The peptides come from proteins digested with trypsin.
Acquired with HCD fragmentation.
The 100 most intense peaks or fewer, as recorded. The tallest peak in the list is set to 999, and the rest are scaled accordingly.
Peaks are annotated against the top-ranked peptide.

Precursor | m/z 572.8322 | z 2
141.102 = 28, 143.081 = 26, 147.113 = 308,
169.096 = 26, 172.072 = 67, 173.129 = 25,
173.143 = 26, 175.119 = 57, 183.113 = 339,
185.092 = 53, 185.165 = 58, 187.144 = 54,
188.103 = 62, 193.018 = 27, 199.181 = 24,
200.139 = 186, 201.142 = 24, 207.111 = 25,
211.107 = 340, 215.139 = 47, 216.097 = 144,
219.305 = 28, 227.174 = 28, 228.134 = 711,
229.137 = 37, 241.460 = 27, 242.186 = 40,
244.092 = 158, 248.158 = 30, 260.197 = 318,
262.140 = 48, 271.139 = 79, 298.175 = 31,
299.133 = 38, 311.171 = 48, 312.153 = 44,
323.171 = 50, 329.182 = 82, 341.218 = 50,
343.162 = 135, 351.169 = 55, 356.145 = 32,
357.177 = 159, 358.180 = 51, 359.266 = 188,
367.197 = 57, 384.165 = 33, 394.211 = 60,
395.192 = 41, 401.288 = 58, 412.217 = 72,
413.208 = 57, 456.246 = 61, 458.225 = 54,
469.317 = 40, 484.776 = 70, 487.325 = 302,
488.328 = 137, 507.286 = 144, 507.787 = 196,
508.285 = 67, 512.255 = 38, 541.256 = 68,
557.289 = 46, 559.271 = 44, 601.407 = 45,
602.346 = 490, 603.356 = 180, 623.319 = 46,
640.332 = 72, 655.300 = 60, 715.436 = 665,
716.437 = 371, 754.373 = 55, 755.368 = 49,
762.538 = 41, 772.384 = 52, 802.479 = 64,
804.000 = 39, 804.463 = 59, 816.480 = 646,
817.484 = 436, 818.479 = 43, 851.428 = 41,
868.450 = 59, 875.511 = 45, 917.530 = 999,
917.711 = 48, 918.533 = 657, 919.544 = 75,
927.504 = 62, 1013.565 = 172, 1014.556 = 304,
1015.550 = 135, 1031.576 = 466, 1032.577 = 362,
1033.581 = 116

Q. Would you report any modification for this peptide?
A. No.

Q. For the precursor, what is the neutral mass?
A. 1143.650 Da, i.e. (m/z − 1.00728) × 2.

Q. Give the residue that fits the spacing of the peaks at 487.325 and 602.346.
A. Between the peaks lies a gap of 115.021, matching aspartate (D), for which the residue mass is 115.027.

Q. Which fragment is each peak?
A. 147.113 = y1 +K, 260.197 = y2 +L, 359.266 = y3 +V, 487.325 = y4 +Q, 602.346 = y5 +D, 715.436 = y6 +L, 816.480 = y7 +T, 917.530 = y8 +T, 1031.576 = y9 +N, 228.134 = b2 +IN, 329.182 = b3 +T, 242.186 = y2-H2O, 469.317 = y4-H2O, 1013.565 = y9-H2O, 1014.556 = y9-NH3, 507.286 = y9-H2O++, 211.107 = b2-NH3, 311.171 = b3-H2O, 312.153 = b3-NH3, 412.217 = b4-H2O, 640.332 = b6-H2O, 200.139 = a2, 187.144 = int. TL-CO, 188.103 = int. NT-CO, 215.139 = int. TL, 216.097 = int. NT, 244.092 = int. DQ, 341.218 = int. QVL, 343.162 = int. DQV, 357.177 = int. LDQ, 456.246 = int. LDQV, 458.225 = int. TLDQ, 201.142 = a2 isotope, 229.137 = b2 isotope, 358.180 = int. LDQ isotope, 488.328 = y4 isotope, 716.437 = y6 isotope, 817.484 = y7 isotope, 918.533 = y8 isotope, 919.544 = y8 2nd isotope, 1032.577 = y9 isotope, 1033.581 = y9 2nd isotope

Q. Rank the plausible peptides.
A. INTTLDQVLK
Confidence: confident, 99%
Other possibilities: n/a

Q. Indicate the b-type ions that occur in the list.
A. b2 and b3.

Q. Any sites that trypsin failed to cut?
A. None.

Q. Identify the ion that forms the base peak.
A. m/z 917.530 is labelled y8, which refers to the last 8 residues (TTLDQVLK), charge 1+.

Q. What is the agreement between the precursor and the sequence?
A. Using the theoretical m/z of 572.8322, one obtains an error of -0.1 ppm.